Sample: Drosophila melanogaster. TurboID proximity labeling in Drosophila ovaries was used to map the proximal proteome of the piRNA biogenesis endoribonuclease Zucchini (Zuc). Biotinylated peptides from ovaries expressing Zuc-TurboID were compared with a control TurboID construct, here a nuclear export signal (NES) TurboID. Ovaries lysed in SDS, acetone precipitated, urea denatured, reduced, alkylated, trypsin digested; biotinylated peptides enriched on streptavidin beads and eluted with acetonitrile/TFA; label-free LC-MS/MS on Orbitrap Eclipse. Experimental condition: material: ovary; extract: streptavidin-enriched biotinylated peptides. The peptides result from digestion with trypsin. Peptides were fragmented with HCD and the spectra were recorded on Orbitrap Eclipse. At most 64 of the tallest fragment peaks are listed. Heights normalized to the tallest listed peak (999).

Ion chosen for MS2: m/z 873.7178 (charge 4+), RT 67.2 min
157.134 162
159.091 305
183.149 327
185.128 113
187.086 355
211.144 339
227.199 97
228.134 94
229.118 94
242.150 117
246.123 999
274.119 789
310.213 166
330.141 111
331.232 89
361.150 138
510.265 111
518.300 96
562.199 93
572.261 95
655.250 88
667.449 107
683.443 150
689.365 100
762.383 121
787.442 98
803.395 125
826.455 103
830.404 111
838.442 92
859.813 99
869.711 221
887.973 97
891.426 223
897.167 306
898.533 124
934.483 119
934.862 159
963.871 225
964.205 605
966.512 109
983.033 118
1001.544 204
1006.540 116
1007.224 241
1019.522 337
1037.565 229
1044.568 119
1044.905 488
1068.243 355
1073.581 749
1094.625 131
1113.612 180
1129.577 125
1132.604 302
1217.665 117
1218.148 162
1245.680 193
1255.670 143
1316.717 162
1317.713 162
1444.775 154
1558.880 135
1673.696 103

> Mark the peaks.
y3 +LAK 331.232; y7 762.383; y8 +E 891.426; y9 +K 1019.522; y9++ 510.265; y10 +I 1132.604; y11 +L 1245.680; y12 +A 1316.717; y13 +Q 1444.775; y23+++ 897.167; y24+++ +I 934.862; y25+++ +S 963.871; y26+++ +Q 1006.540; y27+++ +N 1044.568; y28+++ +S 1073.581; b2 +SW 274.119; b3 +S 361.150; b14++ 830.404; a2 246.123; int AL-CO 157.134; int AL 185.128; int QV 228.134; int LQ 242.150; int SNQ 330.141; immonium W 159.091; y25+++ isotope 964.205; y12 isotope 1317.713

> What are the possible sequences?
SWSNQSILTRQQVMFKLQALIKENMGELAK
Assignment confidence: near certain

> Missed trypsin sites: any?
Yes; the enzyme missed 3, after R10, K16 and K22.

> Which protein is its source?
Probable methylmalonate-semialdehyde/malonate-semialdehyde dehydrogenase [acylating], mitochondrial (CG17896, Q7KW39), residues 78 to 107 (not unique: other genes encoding it, 1).